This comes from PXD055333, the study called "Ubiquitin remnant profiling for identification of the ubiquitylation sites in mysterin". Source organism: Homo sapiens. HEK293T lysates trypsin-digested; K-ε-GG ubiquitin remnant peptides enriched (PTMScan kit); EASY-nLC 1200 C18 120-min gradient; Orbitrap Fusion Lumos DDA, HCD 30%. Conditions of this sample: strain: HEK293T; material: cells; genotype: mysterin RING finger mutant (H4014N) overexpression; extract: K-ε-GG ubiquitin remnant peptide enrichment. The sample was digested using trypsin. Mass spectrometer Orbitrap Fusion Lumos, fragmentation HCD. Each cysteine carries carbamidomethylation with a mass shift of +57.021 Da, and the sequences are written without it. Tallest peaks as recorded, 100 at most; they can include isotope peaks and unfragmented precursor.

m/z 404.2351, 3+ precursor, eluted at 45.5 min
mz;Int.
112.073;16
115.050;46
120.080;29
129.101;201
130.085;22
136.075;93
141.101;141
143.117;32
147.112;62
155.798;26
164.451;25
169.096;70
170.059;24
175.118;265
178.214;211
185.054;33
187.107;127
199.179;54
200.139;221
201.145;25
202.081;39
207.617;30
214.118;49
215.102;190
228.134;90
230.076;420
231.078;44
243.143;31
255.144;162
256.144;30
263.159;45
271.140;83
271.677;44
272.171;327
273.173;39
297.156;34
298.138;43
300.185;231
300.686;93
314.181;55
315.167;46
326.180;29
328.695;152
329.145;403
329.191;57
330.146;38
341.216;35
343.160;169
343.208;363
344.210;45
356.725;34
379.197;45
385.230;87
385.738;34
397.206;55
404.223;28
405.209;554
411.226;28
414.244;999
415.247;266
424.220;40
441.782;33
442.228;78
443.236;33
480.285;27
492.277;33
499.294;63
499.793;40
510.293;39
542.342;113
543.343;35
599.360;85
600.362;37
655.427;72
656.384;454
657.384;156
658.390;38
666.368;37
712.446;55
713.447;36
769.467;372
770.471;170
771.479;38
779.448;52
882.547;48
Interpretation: VDNIIK(+114.04)AAPR (0.99)
PTMs: a diglycine remnant of ubiquitin on K6
Calculated monoisotopic mass: 1209.6830 Da
Explained intensity: 66%
From protein: T-complex protein 1 subunit beta (CCT2, P78371)
Position in protein: 517-526
Measured neutral mass: 1209.683 Da
Fragment assignments: 141.101 internal AP-CO, 169.096 internal AP, 175.118 y1, 187.107 a2, 200.139 internal NI-CO, 202.081 internal DN-CO, 215.102 b2, 228.134 internal NI, 230.076 internal DN, 231.078 internal DN isotope, 255.144 y2-NH3, 256.144 y2-NH3 isotope, 272.171 y2, 273.173 y2 isotope, 314.181 internal K(+114.04)A, 326.180 y3-NH3, 328.695 y5++, 329.145 b3, 330.146 b3 isotope, 341.216 internal NII, 343.160 internal DNI, 343.208 y3, 344.210 y3 isotope, 414.244 y4, 415.247 y4 isotope, 424.220 b4-H2O, 441.782 y7++, 442.228 b4, 656.384 y5, 657.384 y5 isotope, 658.390 y5 2nd isotope, 769.467 y6, 770.471 y6 isotope, 771.479 y6 2nd isotope, 779.448 b6-H2O, 882.547 y7